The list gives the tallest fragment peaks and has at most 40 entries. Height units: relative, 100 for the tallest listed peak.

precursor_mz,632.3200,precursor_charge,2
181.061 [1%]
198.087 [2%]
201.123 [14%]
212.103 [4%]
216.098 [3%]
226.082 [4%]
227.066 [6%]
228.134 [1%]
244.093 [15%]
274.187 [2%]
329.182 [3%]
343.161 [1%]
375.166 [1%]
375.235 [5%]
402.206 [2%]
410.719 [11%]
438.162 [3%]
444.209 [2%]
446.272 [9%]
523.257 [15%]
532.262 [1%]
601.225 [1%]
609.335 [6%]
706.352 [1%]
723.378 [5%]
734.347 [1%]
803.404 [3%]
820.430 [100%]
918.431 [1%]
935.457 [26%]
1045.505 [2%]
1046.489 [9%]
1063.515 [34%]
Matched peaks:
274.187 y2
375.235 y3
446.272 y4
609.335 y5
723.378 y6
820.430 y7
410.719 y7²⁺
935.457 y8
1063.515 y9
532.262 y9²⁺
201.123 b2
329.182 b3
444.209 b4
706.352 y6-NH3
803.404 y7-NH3
402.206 y7-NH3²⁺
918.431 y8-NH3
1045.505 y9-H2O
1046.489 y9-NH3
212.103 int(PN)
216.098 int(QD-CO)
228.134 int(VQ)
244.093 int(QD)
343.161 int(VQD)
375.166 int(PNY)
Shortlist:
1. TVQDPNYATVR [0.99]
Modified residues: none
Elemental formula: C54H86N16O19
Mass error: -0.1 ppm
Share of listed intensity explained: 89%
Bond coverage: 8 of 10
From protein: NADH dehydrogenase [ubiquinone] flavoprotein 1, mitochondrial (CTHT_0040970, G0SA46)
Protein positions: 43-53
Species: Chaetomium thermophilum
Stretches of unproven order: T1-V2, V10-R11

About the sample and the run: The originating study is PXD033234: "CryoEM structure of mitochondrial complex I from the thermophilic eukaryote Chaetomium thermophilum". The sample was taken from Thermochaetoides thermophila. The sample: material: purified mitochondrial complex I. Protease for the digest: trypsin. Recorded with HCD fragmentation (instrument: Orbitrap Fusion Lumos).